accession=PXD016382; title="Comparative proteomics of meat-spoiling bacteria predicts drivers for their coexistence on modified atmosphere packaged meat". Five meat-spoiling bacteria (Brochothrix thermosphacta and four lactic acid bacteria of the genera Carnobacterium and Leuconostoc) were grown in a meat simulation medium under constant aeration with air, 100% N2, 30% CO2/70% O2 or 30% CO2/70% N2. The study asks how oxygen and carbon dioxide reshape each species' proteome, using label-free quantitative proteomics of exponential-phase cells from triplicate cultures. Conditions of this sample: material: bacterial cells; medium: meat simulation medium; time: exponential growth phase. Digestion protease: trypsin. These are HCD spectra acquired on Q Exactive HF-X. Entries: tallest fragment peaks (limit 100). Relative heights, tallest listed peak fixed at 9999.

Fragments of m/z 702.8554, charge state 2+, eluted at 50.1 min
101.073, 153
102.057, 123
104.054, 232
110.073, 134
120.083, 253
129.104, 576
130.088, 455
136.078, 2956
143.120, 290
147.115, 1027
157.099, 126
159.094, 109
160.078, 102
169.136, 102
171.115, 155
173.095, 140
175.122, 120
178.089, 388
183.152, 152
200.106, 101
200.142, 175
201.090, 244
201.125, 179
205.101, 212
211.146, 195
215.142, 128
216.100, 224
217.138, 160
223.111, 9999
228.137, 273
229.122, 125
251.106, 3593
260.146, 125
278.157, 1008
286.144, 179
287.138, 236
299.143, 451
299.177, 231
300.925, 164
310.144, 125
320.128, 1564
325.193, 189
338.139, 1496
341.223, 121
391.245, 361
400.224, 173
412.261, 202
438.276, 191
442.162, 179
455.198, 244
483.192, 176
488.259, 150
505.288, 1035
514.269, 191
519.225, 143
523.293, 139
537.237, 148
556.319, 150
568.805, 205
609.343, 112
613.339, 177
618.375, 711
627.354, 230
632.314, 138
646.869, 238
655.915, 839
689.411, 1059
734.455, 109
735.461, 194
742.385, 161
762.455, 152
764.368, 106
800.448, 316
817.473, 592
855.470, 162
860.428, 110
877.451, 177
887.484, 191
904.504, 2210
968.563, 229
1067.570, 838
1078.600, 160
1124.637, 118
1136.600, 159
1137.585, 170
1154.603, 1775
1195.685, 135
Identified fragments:
- 147.115: y1 +K
- 278.157: y2 +M
- 391.245: y3 +I
- 505.288: y4 +N
- 618.375: y5 +L
- 689.411: y6 +A
- 817.473: y7 +Q
- 904.504: y8 +S
- 1067.570: y9 +Y
- 1154.603: y10 +S
- 251.106: b2 +SY
- 338.139: b3 +S
- 129.104: y1-H2O
- 130.088: y1-NH3
- 260.146: y2-H2O
- 488.259: y4-NH3
- 800.448: y7-NH3
- 887.484: y8-NH3
- 1136.600: y10-H2O
- 1137.585: y10-NH3
- 568.805: y10-H2O²⁺
- 320.128: b3-H2O
- 483.192: b4-H2O
- 223.111: a2
- 310.144: a3
- 200.106: int. QA
- 200.142: int. LN-CO
- 216.100: int. SQ
- 228.137: int. LN
- 287.138: int. SQA
- 299.177: int. ALN
- 341.223: int. LNI
- 400.224: int. SQAL
- 412.261: int. ALNI
- 101.073: imm. Q
- 104.054: imm. M
- 136.078: imm. Y
First choice: SYSYSQALNIMK [99%]
Mass error: +14.8 ppm
Cleavages seen: 10 of 11
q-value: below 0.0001
Observed mass: 1403.696 Da
Order not fixed by the main ion series: S1-Y2
Looks chimeric with: IPAGVLLEGPPGTGK (2+), giving b2 211.146, b5 438.276, y6 556.319, y7 613.339, y8 742.385, y9 855.470, y13 1195.685